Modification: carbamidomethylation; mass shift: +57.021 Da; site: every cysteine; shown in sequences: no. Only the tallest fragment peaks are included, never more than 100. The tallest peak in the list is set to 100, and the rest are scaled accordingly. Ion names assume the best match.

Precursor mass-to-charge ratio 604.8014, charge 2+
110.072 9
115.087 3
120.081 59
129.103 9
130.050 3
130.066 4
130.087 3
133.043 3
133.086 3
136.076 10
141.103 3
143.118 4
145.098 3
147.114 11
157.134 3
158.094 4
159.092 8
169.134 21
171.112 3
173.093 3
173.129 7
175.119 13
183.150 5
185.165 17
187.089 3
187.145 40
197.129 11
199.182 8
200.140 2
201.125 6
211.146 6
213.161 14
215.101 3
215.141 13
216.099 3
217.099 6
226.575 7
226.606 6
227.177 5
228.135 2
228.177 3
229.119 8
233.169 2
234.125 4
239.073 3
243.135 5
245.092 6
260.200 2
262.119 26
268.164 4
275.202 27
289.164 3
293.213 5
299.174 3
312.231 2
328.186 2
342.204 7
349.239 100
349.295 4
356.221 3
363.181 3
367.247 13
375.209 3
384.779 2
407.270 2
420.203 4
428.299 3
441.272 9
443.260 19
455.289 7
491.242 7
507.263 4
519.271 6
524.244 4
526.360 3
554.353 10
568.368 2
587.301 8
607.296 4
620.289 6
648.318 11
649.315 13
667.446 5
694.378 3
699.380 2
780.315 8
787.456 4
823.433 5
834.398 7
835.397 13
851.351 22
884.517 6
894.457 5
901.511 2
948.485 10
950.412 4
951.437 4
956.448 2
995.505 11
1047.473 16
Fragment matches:
y1: 175.12
y3: 289.16
y4: 420.20
y5: 519.27
y6: 648.32
y7: 834.40
b2: 262.12
b3: 375.21
y1-NH3: 158.09
b2-NH3: 245.09
a2: 234.13
immonium F: 120.08
immonium W: 159.09
Suggested sequence: FNLWEVMGGR
Posterior probability: 0.99
Elemental formula: C55H81N15O14S; Error: +6.1 ppm; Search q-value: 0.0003; Precursor neutral mass: 1207.588 Da; Order taken from the database: F1-N2
Likely also present: IVVELIVPVACEQGMR [z=3] - b2 213.16, b3 312.23, y3 363.18, b4 441.27, y4 491.24, y5 620.29, b6 667.45, y6 780.32, y7 851.35, y9 1047.47

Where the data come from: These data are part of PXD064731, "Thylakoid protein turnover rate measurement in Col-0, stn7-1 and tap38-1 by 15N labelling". Material from Arabidopsis thaliana was analysed. Conditions of this sample: strain: Col-0; genotype: wild type; treatment: 15N metabolic labelling. Digestion: trypsin. Instrument: Orbitrap Exploris 240, HCD.